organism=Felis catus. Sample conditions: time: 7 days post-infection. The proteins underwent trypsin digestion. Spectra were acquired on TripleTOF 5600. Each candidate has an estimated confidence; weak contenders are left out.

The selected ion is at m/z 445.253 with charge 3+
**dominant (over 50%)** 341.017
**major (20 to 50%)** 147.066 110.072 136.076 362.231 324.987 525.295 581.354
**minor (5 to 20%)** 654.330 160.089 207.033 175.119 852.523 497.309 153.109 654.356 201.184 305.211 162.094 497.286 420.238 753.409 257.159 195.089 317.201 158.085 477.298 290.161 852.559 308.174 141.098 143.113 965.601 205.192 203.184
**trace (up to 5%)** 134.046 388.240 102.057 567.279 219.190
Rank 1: [iTRAQ8plex]-GYEVHGIVR, 99%
Elemental formula: C53[13C]7H96N17[15N]O16
Peak identities:
y1	175.119
y5	581.354
b1	362.231
b2	525.295
b3	654.330
b4	753.409
y2-NH3	257.159
a2	497.309
H immonium	110.072
Y immonium	136.076
whole tag	305.211